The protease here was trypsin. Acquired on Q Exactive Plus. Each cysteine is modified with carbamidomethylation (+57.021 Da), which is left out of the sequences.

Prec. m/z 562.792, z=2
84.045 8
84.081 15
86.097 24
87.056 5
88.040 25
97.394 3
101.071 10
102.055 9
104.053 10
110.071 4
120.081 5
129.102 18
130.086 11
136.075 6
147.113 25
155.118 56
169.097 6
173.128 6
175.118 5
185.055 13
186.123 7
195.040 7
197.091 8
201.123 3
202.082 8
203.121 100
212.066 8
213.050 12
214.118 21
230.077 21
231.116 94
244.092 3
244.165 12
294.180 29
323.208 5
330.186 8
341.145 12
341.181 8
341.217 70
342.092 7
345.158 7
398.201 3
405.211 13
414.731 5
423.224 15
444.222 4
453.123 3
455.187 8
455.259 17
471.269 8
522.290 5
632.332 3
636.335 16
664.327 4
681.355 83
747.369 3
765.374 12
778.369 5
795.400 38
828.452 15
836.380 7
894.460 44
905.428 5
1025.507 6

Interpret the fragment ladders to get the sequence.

With a charge of 2+, the precursor at m/z 562.792 amounts to 1123.569 Da as a neutral molecule.

In the y series, reading runs from the C-terminus and begins at water plus a proton (19.018):
y1 147.113: +128.095 = K
y2 244.165: +97.052 = P
y3 341.217: +97.052 = P
y4 455.259: +114.042 = N
y6 681.355: +226.096 = possibly E + P
y7 795.400: +114.045 = N
y8 894.460: +99.060 = V
y9 1025.507: +131.047 = M
Gap between the last y ion and the whole peptide (MH+): 99.07 = V

b series | from N-terminus | start H+ (1.007):
b2 231.116: +230.109 = possibly E + T, or M + V
b3 330.186: +99.070 = V
b4 444.222: +114.036 = N

Together the steps give VMVN<226.096>NPPK, with each open stretch written as its mass.

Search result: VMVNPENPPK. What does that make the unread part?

- PE: calculated 226.095, observed 226.096
Total: 1123.570 Da calculated, 1123.569 Da from the precursor.

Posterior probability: 99%
Matched peaks: E-H2O immonium = 84.045; K-NH3 immonium = 84.081; N immonium = 87.056; E immonium = 102.055; M immonium = 104.053; y1-H2O = 129.102; y1-NH3 = 130.086; y1 = 147.113; int(VN-CO) = 186.123; a2 = 203.121; int(VN) = 214.118; b2 = 231.116; int(EN) = 244.092; y2 = 244.165; y3-H2O = 323.208; b3 = 330.186; int(NPE) = 341.145; y6++ = 341.181; y3 = 341.217; int(MVN) = 345.158; y7++ = 398.201; b4 = 444.222; int(NPEN) = 455.187; y4 = 455.259; y6-NH3 = 664.327; y6 = 681.355; y7-NH3 = 778.369; y7 = 795.400; y8 = 894.460; y9 = 1025.507